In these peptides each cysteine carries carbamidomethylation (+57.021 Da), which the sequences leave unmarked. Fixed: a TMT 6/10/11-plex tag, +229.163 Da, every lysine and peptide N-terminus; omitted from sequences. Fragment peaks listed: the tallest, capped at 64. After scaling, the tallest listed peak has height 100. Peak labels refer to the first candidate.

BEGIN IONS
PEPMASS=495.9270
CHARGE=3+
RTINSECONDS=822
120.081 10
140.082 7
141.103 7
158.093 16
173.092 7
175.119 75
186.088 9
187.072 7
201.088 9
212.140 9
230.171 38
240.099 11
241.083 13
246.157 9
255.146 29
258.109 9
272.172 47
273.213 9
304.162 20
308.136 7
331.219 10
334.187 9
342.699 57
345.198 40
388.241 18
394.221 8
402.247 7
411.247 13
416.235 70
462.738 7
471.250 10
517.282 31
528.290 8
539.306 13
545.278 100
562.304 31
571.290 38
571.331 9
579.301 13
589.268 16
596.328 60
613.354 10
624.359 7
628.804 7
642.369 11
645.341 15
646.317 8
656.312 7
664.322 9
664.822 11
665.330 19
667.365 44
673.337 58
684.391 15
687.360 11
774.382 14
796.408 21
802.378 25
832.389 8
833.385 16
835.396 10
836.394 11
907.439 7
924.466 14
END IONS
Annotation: y_1-NH3 at 158.093, internal-AE-CO at 173.092, y_1 at 175.119, internal-GQ at 186.088, internal-AE at 201.088, tag ion at 230.171, internal-EQ-H2O at 240.099, y_2-NH3 at 255.146, internal-EQ at 258.109, y_2 at 272.172, y_6-NH3 2+ at 334.187, y_6 2+ at 342.699, b_1 at 345.198, a_2 at 388.241, y_3-NH3 at 411.247, b_2 at 416.235, y_8-NH3 2+ at 462.738, y_8 2+ at 471.250, a_3 at 517.282, y_4-NH3 at 539.306, b_3 at 545.278, y_10 2+ at 571.290, y_5-NH3 at 596.328, y_5 at 613.354, a_4 at 645.341, b_4-NH3 at 656.312, y_6-NH3 at 667.365, b_4 at 673.337, y_6 at 684.391, a_5 at 774.382, y_7-NH3 at 796.408, b_5 at 802.378, y_8-NH3 at 924.466
Candidates: {"DAEQEAGQRPR": "99%"}
PTMs: only the fixed ones
Molecular formula: C57[13C]4H101N20[15N]O22
Precursor error: +3.8 ppm
Matched intensity: 74%
Cleavages seen: 8 of 10
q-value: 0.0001
Measured neutral mass: 1484.759 Da
Stretches of unproven order: G7-R9

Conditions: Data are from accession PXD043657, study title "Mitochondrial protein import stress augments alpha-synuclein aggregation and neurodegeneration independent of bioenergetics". This one is from Mus musculus. Conditions of this sample: material: spinal cord, Triton X-100 insoluble fraction; extract: 0.5% Triton X-100 insoluble fraction. The peptides come from proteins digested with trypsin. Spectrometer: Orbitrap Fusion Lumos.